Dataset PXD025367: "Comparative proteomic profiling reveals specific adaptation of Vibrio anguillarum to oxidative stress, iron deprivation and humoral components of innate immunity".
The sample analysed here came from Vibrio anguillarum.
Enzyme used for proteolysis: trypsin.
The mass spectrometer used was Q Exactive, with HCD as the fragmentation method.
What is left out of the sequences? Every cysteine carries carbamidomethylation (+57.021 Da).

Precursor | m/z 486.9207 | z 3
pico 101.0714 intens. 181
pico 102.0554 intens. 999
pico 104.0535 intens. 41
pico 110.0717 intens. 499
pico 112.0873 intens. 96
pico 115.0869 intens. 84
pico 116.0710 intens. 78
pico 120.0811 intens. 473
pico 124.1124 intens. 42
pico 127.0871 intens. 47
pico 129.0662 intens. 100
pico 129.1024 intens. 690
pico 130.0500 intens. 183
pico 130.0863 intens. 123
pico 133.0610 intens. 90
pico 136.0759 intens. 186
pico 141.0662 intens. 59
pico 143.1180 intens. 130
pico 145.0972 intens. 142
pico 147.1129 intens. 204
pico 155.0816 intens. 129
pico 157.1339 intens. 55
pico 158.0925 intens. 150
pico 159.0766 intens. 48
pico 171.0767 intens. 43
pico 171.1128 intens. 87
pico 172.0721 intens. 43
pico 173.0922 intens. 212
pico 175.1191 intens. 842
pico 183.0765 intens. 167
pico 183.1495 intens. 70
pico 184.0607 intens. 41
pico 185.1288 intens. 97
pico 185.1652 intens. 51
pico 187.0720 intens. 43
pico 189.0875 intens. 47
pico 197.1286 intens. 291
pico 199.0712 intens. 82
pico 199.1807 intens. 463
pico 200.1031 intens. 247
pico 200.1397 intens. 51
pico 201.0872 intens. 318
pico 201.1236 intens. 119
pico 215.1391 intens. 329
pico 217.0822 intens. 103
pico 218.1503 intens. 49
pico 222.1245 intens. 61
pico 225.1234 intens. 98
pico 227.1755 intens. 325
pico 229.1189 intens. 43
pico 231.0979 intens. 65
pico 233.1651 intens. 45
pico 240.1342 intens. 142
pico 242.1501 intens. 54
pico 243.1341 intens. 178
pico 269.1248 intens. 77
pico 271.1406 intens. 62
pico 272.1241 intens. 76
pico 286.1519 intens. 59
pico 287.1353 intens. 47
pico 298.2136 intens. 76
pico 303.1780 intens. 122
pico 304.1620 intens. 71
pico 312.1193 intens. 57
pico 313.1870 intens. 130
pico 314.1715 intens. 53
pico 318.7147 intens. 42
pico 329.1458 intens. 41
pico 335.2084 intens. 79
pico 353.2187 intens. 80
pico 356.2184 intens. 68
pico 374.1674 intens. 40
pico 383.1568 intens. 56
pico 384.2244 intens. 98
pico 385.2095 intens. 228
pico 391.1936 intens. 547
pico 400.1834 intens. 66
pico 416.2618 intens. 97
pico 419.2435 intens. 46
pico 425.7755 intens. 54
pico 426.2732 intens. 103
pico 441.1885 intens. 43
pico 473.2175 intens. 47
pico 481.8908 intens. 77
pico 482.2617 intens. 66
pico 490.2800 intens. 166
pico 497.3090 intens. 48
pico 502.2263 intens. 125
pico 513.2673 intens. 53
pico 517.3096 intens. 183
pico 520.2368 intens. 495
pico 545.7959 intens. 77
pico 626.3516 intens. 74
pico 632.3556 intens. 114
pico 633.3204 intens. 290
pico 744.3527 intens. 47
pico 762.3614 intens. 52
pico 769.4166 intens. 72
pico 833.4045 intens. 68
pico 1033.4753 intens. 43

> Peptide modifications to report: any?
No reportable modification.

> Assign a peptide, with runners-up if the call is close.
ILAQAEAELESER
Confidence: confident

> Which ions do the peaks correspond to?
imm(E) at 102.0554 | y1 at 175.1191 | y3 at 391.1936 | y4 at 520.2368 | a2 at 199.1807 | b2 at 227.1755 | y5 at 633.3204 | imm(Q) at 101.0714 | y1-NH3 at 158.0925 | int. LAQ at 313.1870 | y4-H2O at 502.2263 | b4 at 426.2732 | int. LAQA at 384.2244 | imm(R-NH3) at 112.0873 | b3 at 298.2136 | int. AEA at 272.1241 | b6 at 626.3516 | y2 at 304.1620 | y7 at 833.4045 | int. AQAE at 400.1834 | int. AQA at 271.1406 | y2-H2O at 286.1519 | int. AEL at 314.1715 | y6 at 762.3614 | b5 at 497.3090 | y6-H2O at 744.3527 | y2-NH3 at 287.1353 | y9 at 1033.4753 | int. QAE at 329.1458 | y3-NH3 at 374.1674

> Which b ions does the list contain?
b2, b3, b4, b5 and b6.